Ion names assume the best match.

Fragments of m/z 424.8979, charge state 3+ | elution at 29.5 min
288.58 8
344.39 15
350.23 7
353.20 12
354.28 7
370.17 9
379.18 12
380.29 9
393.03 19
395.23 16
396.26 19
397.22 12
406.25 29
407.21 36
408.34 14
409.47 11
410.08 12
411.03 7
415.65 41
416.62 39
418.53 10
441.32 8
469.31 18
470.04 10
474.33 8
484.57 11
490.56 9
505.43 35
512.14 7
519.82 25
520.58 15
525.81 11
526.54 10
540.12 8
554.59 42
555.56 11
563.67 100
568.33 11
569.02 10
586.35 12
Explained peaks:
344.39 b6^2
469.31 b8^2
519.82 y9^2
525.81 b9^2
554.59 b10^2
563.67 y10^2
586.35 y5
Leading candidate: FSRPAQLHIGF
Chance of being right: 99%
Could also be: -
Modifications: none | Precursor error: -4.4 ppm | Explained intensity: 32% | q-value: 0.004 | Protein match: Ubiquitin-like modifier-activating enzyme 1 (UBA1, P22314) | Observed mass: 1271.672 Da | Peptide ends: one end was not made by the enzyme | Residues whose order the peaks leave open: R3-Q6, L7-H8

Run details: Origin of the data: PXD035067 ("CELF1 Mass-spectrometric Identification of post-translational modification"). Material from Homo sapiens was analysed. The sample: strain: MCF-10A; material: cells, GFP-CELF1 immunoprecipitate gel band; genotype: overexpression of GFP-tagged wild-type CELF1; extract: trypsin digest. The protease here was trypsin. The spectra come from Orbitrap Fusion Lumos, and fragmentation was by CID. MS2 resolution: low (0.5 m/z tolerance).